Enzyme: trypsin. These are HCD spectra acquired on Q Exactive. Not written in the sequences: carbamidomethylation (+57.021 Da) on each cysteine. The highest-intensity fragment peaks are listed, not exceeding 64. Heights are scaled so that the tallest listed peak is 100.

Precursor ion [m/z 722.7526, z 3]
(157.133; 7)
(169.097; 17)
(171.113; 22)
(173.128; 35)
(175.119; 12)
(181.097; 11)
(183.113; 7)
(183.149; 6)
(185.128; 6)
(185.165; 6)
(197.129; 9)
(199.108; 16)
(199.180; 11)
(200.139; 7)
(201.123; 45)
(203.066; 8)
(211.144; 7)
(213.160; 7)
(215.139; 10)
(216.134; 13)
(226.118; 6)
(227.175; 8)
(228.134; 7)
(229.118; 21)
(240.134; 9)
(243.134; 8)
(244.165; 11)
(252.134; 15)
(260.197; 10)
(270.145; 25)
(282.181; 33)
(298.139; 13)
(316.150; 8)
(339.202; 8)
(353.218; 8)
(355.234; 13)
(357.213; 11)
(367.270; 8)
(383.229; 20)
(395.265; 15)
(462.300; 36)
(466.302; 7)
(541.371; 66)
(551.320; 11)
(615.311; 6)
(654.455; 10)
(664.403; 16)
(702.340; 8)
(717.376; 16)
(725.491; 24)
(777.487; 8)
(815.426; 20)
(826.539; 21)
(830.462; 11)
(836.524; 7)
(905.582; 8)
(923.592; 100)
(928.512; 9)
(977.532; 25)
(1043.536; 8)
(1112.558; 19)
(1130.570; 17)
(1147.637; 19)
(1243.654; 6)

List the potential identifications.
SKIGNDSILDSIPTALPALLK
Estimated confidence: 0.99

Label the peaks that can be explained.
  157.133 AL-28 internal
  169.097 PA internal
  171.113 IG internal
  173.128 SI-28 internal
  183.113 SI-18 internal
  183.149 IP-28 internal
  185.128 AL internal
  199.108 b2-17
  199.180 IL-28 internal
  201.123 SI internal
  203.066 DS internal
  211.144 IP internal
  216.134 b2
  227.175 IL internal
  229.118 LD internal
  252.134 PTA-18 internal
  260.197 y2
  270.145 PTA internal
  282.181 ALP internal
  298.139 DSI-18 internal
  316.150 DSI internal
  353.218 ALPA internal
  383.229 IPTA internal
  395.265 LPAL internal
  462.300 y9(2+)
  541.371 y5
  551.320 PTALPA internal
  615.311 b6
  654.455 y6
  702.340 b7
  725.491 y7
  815.426 b8
  826.539 y8
  905.582 y9-18
  923.592 y9
  928.512 b9
  1043.536 b10
  1112.558 b11-18
  1130.570 b11
  1243.654 b12

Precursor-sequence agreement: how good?
Calculated m/z 722.7509 implies an error of +2.4 ppm.

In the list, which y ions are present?
y2, y5, y6, y7, y8 and y9.

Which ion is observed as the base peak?
m/z 923.592 = y9; the last 9 residues (PTALPALLK), charge 1+.

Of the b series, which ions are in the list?
b2, b6, b7, b8, b9, b10, b11 and b12.